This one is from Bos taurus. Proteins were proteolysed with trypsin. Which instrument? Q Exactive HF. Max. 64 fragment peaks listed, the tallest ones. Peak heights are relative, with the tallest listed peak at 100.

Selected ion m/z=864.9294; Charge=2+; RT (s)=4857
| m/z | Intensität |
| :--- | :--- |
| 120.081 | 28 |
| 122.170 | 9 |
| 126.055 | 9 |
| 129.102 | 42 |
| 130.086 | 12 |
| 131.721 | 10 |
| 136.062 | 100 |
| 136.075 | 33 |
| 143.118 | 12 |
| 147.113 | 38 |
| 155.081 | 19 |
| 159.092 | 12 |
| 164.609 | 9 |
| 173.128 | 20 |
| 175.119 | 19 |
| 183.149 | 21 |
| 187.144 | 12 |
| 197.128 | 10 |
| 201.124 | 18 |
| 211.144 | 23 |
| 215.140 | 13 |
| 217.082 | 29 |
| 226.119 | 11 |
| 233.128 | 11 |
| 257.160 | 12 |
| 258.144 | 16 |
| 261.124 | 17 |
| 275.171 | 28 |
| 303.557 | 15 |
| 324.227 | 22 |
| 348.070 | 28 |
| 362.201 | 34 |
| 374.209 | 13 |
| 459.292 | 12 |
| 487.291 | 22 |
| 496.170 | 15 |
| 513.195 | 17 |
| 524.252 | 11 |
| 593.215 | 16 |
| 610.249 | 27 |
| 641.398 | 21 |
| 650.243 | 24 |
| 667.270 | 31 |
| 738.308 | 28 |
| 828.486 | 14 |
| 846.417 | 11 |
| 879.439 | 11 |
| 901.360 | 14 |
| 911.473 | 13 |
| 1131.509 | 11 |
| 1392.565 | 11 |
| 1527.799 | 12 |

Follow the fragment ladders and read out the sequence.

Given a precursor m/z of 864.9294 and a charge of 2+, the neutral mass equals 1727.844 Da.

We read the y series from the C-terminus, starting from water plus a proton (19.018):
y1 147.113: +128.095 = K
y2 275.171: +128.058 = Q
y3 362.201: +87.030 = S
y4 513.195: +150.994 = C(+47.98)
y5 610.249: +97.054 = P
y6 667.270: +57.021 = G
y7 738.308: +71.038 = A
Going from the last y ion to the whole peptide (MH+): 990.54 = an unassigned stretch

The b series is read from the N-terminus and starts from a proton (1.007):
b2 261.124: +260.117 = possibly L/I + M(+15.99), or P + Y (order not shown)
b3 374.209: +113.085 = L/I
b4 487.291: +113.082 = L/I
b(n) 828.486: +341.195 = an unassigned stretch

The complement of y 738.308 lies 163.06 from b 828.486: Y

Sequence with mass gaps: {260.117}LL{341.195}YAGPC(triox)SQK. Read L as L or I.

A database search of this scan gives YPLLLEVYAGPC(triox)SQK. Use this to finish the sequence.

YP weighs 260.116, for the gap of 260.117.
LEV weighs 341.195, for the gap of 341.195.
Calculated mass 1727.844 Da; observed 1727.844 Da.

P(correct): 90%
Peak annotations: 147.113 = y1 +K, 275.171 = y2 +Q, 362.201 = y3 +S, 513.195 = y4 +C(triox), 610.249 = y5 +P, 667.270 = y6 +G, 738.308 = y7 +A, 261.124 = b2 +YP, 374.209 = b3 +L, 487.291 = b4 +L, 828.486 = b7 +LEV, 129.102 = y1-H2O, 130.086 = y1-NH3, 257.160 = y2-H2O, 258.144 = y2-NH3, 496.170 = y4-NH3, 650.243 = y6-NH3, 233.128 = a2, 155.081 = int GP, 183.149 = int PL-CO, 211.144 = int PL, 226.119 = int AGP, 324.227 = int PLL, 136.075 = imm(Y)